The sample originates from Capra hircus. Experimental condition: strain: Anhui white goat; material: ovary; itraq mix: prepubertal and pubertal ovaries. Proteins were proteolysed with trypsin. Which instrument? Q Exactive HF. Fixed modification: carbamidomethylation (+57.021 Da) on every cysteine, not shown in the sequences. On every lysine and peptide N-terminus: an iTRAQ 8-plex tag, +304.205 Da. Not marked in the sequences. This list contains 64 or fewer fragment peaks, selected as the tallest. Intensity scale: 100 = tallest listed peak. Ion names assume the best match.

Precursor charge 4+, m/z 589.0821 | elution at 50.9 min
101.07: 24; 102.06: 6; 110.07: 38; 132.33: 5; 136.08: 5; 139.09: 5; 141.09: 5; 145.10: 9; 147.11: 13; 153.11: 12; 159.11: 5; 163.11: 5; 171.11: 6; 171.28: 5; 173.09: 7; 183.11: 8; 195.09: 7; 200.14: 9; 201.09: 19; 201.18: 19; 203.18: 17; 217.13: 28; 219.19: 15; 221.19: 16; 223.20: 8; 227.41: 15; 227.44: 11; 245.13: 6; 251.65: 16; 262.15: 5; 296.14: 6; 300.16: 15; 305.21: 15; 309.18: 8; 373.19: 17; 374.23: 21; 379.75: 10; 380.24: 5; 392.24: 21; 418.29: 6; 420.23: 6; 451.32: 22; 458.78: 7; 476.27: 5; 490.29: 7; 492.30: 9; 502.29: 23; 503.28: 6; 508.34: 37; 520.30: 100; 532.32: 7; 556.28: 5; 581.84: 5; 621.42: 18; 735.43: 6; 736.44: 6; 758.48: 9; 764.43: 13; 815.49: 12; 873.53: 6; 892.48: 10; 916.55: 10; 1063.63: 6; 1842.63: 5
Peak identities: 451.32: y1+ +K | 508.34: y2+ +G | 621.42: y3+ +L | 758.48: y4+ +H | 379.75: y4++ | 815.49: y5+ +G | 916.55: y6+ +T | 458.78: y6++ | 1063.63: y7+ +F | 532.32: y7++ | 581.84: y8++ +V | 392.24: b1+ +S | 520.30: b2+ +Q | 764.43: b4+ +PF | 892.48: b5+ +Q | 502.29: b2-H2O+ | 503.28: b2-NH3+ | 492.30: a2+ | 173.09: int. AE-CO | 195.09: int. GH | 201.09: int. AE | 373.19: int. QPF | 101.07: immonium Q | 102.06: immonium E | 110.07: immonium H | 305.21: tag ion
Best match: SQPFQVAEVFTGHLGK - 99%
Molecular formula: C94[13C]14H169N27[15N]2O29; Precursor error: -2.5 ppm; Matched intensity: 56%; Bond coverage: 12 of 15; Species: Capra hircus; Specificity: one end was not made by the enzyme; Order not shown by the fragments: P3-F4, V6-E8